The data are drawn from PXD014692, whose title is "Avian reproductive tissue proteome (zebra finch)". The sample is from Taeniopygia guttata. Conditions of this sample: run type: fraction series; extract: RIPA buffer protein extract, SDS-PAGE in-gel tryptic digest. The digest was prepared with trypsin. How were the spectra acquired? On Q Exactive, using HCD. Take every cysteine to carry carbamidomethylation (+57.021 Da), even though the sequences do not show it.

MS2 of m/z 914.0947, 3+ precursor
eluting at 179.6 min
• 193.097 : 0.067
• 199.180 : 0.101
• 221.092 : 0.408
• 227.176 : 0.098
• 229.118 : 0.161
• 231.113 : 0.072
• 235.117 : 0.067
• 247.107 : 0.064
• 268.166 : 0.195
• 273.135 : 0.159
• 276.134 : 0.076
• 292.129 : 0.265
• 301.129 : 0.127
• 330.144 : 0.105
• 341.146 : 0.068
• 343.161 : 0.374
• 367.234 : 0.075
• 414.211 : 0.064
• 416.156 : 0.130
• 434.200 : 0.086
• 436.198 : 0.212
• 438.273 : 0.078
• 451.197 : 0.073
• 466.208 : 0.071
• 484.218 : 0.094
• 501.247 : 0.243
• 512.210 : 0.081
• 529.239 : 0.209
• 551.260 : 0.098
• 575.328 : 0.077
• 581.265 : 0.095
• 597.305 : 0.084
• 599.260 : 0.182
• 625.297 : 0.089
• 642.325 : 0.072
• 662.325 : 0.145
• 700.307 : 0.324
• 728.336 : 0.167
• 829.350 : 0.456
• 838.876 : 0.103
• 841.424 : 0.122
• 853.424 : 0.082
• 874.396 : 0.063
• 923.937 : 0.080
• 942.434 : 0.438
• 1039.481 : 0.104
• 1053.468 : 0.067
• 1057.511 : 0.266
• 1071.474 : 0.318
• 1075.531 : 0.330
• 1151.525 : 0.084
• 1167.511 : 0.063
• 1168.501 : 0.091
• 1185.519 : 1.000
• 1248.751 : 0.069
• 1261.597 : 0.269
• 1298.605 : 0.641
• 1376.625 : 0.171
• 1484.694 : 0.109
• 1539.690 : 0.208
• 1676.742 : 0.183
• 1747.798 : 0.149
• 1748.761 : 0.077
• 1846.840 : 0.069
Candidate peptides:
1. YGAFGMPAVVAHYDGEPHLFFGSDR [99%]
Modified residues: none | Monoisotopic mass: 2739.2540 Da | Matched intensity: 35% | From protein: Glutathione S-transferase kappa 1 (GSTK1, H0ZSK4) | Residues: 300-324 | Organism: Taeniopygia guttata | Order not fixed by the main ion series: Y1-G2, F4-M6, P7-V9, G15-E16, P17-H18, G22-R25
Explained peaks:
ion	m/z
y4	434.200
y5	581.265
y6	728.336
y7	841.424
y9	1075.531
y11	1261.597
y12	1376.625
y13	1539.690
y14	1676.742
y14^2	838.876
y15	1747.798
y15^2	874.396
y16	1846.840
y16^2	923.937
y19^2	1057.511
b2	221.092
b3	292.129
a2	193.097
int(PAV)	268.166
int(GAF)	276.134
int(PAVV)	367.234
int(HYD)	416.156
int(PAVVA)	438.273
int(PAVVAH)	575.328